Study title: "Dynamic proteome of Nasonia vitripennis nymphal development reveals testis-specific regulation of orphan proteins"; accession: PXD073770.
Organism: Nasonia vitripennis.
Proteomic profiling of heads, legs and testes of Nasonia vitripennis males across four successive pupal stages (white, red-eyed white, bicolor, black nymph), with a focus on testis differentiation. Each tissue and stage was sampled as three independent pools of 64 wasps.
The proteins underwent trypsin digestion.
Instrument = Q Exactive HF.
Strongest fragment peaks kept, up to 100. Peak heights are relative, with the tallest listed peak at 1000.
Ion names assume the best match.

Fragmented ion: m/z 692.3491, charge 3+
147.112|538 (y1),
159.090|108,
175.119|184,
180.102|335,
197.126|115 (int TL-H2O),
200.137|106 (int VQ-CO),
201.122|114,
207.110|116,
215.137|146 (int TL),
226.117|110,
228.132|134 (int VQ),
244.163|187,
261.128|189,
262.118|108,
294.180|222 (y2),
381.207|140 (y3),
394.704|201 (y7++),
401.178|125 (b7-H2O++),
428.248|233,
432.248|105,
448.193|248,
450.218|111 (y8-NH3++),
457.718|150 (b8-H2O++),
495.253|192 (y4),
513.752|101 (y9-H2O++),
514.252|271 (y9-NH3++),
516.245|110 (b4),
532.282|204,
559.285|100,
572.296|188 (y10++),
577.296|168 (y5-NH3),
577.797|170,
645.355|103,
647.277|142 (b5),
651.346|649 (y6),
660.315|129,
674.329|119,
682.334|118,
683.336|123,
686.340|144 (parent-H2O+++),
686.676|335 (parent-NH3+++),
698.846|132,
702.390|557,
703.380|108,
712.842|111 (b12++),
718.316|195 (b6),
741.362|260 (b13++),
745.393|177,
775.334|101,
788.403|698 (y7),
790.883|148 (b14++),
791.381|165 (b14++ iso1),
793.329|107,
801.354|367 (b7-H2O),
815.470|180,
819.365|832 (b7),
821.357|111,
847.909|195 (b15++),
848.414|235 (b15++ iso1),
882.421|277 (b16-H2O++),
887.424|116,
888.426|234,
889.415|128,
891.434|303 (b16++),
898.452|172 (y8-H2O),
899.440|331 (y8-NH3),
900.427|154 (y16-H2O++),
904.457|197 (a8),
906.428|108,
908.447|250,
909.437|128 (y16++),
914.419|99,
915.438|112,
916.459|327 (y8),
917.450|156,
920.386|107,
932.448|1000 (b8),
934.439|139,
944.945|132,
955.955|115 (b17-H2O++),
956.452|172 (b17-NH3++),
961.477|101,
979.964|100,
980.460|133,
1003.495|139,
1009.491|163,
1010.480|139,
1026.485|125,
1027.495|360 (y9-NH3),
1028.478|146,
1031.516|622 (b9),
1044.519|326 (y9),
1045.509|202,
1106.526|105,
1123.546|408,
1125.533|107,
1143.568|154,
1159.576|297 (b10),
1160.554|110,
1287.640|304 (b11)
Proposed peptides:
1. TREEMATLVQQHGVNSFK (0.99)
Modifications: none
Formula: C88H143N27O29S
Calculated monoisotopic mass: 2074.0266 Da
Mass error: -0.5 ppm
Matched intensity: 60%
Backbone bonds with an ion: 15 of 17
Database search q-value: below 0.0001
Residues the ladder does not order: T1-R2